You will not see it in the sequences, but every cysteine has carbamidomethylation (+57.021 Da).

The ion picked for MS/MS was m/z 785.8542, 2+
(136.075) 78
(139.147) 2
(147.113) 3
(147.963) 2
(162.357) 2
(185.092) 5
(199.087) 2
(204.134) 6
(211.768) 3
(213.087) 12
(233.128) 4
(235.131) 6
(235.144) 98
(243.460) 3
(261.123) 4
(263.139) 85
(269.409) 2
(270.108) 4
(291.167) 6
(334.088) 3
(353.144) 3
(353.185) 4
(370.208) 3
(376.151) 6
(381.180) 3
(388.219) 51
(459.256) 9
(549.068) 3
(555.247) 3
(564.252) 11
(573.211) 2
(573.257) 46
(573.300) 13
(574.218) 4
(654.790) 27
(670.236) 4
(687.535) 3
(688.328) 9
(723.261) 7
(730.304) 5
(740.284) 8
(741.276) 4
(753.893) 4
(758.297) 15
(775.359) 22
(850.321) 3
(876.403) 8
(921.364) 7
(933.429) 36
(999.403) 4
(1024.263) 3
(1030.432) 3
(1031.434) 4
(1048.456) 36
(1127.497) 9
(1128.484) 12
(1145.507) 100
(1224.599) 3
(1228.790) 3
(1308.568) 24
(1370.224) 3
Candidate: YVYPDGTSDNAPSGK
Est. probability: 0.99
Chemical formula: C68H99N17O26; Cleavages seen: 13 of 14; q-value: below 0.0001; Source protein: Candidate beta-glycosidase Glycoside hydrolase family 16 (Fjoh_2434, A5FH59); Protein positions: 73-87; Taxon: Flavobacterium johnsoniae
Marked peaks: 147.11 y1, 204.13 y2, 291.17 y3, 388.22 y4, 459.26 y5, 573.30 y6, 688.33 y7, 775.36 y8, 876.40 y9, 933.43 y10, 1048.46 y11, 1145.51 y12, 573.26 y12++, 1308.57 y13, 654.79 y13++, 263.14 b2, 370.21 y4-H2O, 1031.43 y11-NH3, 1127.50 y12-H2O, 1128.48 y12-NH3, 564.25 y12-H2O++, 235.14 a2, 185.09 PS internal, 213.09 PD internal, 233.13 YP-CO internal, 261.12 YP internal, 270.11 PDG internal, 376.15 YPD internal, 136.08 imm. Y

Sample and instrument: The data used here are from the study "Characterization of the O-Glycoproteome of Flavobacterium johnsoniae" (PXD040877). The sample material stems from Flavobacterium johnsoniae UW101. Sample conditions: strain: UW101; extract: SDS-PAGE gel bands, trypsin digest. The peptides come from proteins digested with trypsin. The instrument used was Orbitrap Fusion Lumos.